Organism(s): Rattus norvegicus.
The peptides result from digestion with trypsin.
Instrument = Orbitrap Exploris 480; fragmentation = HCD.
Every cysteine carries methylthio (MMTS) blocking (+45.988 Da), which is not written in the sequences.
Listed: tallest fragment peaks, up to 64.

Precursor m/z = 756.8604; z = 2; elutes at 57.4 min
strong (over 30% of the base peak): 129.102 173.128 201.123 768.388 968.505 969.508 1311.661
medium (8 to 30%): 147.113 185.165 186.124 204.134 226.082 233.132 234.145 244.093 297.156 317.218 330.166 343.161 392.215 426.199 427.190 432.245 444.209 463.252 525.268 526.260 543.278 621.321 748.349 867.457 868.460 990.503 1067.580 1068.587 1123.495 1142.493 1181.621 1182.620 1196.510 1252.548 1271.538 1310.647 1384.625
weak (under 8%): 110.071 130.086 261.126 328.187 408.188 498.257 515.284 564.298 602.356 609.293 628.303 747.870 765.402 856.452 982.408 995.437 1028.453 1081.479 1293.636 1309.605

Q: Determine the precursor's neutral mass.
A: 1511.706 Da. Working: subtract the proton mass 1.00728 from the m/z, then multiply by 2.

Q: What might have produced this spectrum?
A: KLENCNYAVDLGK
Chance of being right: 99%

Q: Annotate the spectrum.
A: {"147.11": "y1 +K", "204.13": "y2 +G", "317.22": "y3 +L", "432.25": "y4 +D", "602.36": "y6 +AV", "1028.45": "y9 +CNY", "1142.49": "y10 +N", "1271.54": "y11 +E", "1384.63": "y12 +L", "982.41": "b8", "1081.48": "b9 +V", "1196.51": "b10 +D", "129.10": "y1-18", "130.09": "y1-17", "186.12": "y2-18", "748.35": "precursor-17^2+"}

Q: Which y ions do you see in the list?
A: y1, y2, y3, y4, y6, y9, y10, y11 and y12.

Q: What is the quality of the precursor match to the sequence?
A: The m/z should be 756.8629 in theory, so the error is -3.3 ppm.

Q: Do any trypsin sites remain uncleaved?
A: Yes, 1: after K1.

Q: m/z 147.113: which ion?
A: The signal at m/z 147.113 corresponds to y1, namely the last residue (K), charge 1+.